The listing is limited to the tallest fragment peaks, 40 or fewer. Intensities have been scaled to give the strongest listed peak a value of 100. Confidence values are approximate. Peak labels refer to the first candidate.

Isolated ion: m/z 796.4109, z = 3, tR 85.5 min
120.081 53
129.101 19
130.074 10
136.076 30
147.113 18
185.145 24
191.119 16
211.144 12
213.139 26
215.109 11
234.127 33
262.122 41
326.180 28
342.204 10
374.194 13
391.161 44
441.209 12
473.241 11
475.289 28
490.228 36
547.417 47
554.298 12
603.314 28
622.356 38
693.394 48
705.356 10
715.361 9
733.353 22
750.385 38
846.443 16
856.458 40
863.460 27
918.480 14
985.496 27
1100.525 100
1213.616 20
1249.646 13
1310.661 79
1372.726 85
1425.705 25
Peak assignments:
m/z 147.113: y1
m/z 475.289: y4
m/z 622.356: y5
m/z 693.394: y6
m/z 856.458: y7
m/z 985.496: y8
m/z 1100.525: y9
m/z 1213.616: y10
m/z 1310.661: y11
m/z 1425.705: y12
m/z 262.122: b2
m/z 391.161: b3
m/z 490.228: b4
m/z 603.314: b5
m/z 750.385: b6
m/z 863.460: b7
m/z 129.101: y1-H2O
m/z 733.353: b6-NH3
m/z 846.443: b7-NH3
m/z 234.127: a2
m/z 211.144: internal PI
m/z 342.204: internal EVL
m/z 120.081: immonium F
m/z 136.076: immonium Y
Matches: {"NFEVLFLVDPIDEYAFSQLK": "99%"}
Formula: C114H167N23O33 | Calculated mass: 2386.2097 Da | Share of listed intensity explained: 71% | Bond coverage: 16 of 19 | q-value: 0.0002 | Order taken from the database: N1-F2, S17-L19

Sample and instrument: Digestion enzyme: trypsin.